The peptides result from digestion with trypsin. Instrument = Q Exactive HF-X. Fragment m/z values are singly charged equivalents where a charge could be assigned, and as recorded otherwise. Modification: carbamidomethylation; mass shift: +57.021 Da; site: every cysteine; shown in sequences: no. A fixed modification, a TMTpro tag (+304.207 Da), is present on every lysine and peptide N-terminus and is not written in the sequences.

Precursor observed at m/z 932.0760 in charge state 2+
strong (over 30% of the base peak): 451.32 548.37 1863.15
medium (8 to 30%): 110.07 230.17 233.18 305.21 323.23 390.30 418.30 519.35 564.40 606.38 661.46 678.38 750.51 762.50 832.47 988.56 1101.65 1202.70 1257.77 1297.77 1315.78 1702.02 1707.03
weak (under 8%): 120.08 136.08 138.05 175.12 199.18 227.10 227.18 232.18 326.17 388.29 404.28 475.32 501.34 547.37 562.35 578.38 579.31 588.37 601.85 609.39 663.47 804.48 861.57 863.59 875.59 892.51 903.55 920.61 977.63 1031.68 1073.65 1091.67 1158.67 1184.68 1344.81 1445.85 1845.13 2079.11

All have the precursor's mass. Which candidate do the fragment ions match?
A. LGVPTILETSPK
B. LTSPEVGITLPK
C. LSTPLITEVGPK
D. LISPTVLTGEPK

Answer: B, LTSPEVGITLPK.

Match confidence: confident
Fragment assignments:
227.10 → int PE
305.21 → cleaved tag
326.17 → int PEV
390.30 → a1
418.30 → b1
451.32 → y1
501.34 → b2-H2O
519.35 → b2
548.37 → y2
578.38 → a3
588.37 → b3-H2O
606.38 → b3
661.46 → y3
762.50 → y4
804.48 → a5
832.47 → b5
875.59 → y5
988.56 → b7
1031.68 → y7
1073.65 → a8
1101.65 → b8
1184.68 → b9-H2O
1202.70 → b9
1257.77 → y9
1297.77 → b10-H2O
1315.78 → b10
1344.81 → y10
1445.85 → y11
1863.15 → precursor